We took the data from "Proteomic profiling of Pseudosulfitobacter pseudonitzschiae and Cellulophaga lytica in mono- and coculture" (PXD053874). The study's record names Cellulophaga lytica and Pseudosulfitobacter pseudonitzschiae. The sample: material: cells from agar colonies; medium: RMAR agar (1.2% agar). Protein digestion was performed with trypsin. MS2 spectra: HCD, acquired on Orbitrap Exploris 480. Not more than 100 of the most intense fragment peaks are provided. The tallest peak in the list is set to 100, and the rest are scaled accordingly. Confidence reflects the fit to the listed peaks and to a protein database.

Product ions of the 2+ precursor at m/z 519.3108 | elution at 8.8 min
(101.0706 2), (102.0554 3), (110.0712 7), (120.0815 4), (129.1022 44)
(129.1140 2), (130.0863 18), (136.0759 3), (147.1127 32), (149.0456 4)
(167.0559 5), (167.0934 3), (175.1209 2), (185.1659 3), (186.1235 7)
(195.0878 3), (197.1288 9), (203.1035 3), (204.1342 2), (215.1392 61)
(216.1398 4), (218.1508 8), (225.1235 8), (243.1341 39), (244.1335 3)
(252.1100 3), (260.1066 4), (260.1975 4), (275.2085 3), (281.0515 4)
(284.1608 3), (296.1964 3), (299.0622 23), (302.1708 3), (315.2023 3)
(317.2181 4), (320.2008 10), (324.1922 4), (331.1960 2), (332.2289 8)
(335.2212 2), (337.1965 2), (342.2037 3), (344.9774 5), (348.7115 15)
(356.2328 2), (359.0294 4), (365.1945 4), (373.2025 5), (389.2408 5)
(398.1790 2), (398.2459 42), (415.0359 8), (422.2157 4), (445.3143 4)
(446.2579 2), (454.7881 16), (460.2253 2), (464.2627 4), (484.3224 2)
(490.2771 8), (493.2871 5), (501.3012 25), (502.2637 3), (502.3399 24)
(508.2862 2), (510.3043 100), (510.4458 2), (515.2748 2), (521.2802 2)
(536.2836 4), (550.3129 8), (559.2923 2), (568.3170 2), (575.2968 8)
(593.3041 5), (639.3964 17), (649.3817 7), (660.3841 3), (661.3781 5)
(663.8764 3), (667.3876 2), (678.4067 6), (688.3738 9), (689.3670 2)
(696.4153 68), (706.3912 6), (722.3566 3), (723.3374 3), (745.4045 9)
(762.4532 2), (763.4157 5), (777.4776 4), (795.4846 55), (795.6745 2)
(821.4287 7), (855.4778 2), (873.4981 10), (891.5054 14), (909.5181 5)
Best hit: ELVGHGLGKK [very strong]
Mods: none
Backbone bonds with an ion: 9 of 9
Protein's organism: Cellulophaga lytica
Precursor neutral mass: 1036.607 Da
Stretches of unproven order: none
Identified fragments: prec-H2O++ = 510.30; y7 = 696.42; a2 = 215.14; y8 = 795.48; y1-H2O = 129.10; y8++ = 398.25; b2 = 243.13; y1 = 147.11; y5 = 502.34; y1-NH3 = 130.09; y6 = 639.40; y9++ = 454.79; y7++ = 348.71; b9 = 891.51; y6++ = 320.20; b9-H2O = 873.50; b8-H2O = 745.40; b7-H2O = 688.37; y3 = 332.23; b6-H2O = 575.30; b2-H2O = 225.12; int(GK) = 186.12; H immonium = 110.07; b7 = 706.39; b6 = 593.30; b8 = 763.42; b8-H2O++ = 373.20; b3-H2O = 324.19; int(GHGL) = 365.19; b5 = 536.28; y4 = 445.31; y2 = 275.21; int(GH) = 195.09; b3 = 342.20; y3-NH3 = 315.20; a1 = 102.06; int(GH-CO) = 167.09; int(GHG) = 252.11; a5 = 508.29; int(GLGK) = 356.23; b9++ = 446.26